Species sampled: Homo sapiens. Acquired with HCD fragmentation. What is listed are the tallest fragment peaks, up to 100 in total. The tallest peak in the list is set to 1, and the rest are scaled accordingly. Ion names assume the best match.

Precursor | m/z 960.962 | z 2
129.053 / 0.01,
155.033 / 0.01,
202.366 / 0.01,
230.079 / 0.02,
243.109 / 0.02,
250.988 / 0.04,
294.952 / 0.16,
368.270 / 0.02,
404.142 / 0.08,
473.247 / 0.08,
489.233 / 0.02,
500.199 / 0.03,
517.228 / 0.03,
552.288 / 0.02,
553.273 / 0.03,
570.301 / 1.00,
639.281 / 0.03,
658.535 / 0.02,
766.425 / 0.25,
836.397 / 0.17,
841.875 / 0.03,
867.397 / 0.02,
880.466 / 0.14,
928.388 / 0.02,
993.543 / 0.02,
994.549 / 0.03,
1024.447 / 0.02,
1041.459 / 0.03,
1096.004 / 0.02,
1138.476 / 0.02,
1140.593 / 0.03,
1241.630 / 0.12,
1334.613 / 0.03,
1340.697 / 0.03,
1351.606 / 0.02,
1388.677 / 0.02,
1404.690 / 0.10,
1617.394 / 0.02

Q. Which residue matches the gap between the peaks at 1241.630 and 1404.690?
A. The spacing of 163.060 matches tyrosine (Y), whose residue mass is 163.063.

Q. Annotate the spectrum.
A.
y5	473.247
y6	570.301
y8	766.425
y9	880.466
y10	993.543
y11	1140.593
y12	1241.630
y13	1404.690
b4	404.142
b5	517.228
b8	928.388
b9	1041.459
b12	1351.606
y6-H2O	552.288
y6-NH3	553.273
y13-CH4SO	1340.697
b5-NH3	500.199
b9-NH3	1024.447
b10-NH3	1138.476
b12-NH3	1334.613
a5	489.233
internal-DN	230.079

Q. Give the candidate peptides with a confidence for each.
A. SSDNIYTM(+15.99)INPVPPGGSR
Confidence in the match: firm

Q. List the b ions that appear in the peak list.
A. b4, b5, b8, b9 and b12.

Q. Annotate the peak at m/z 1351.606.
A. What appears at m/z 1351.606 is b12, namely the first 12 residues (SSDNIYTMINPV), charge 1+.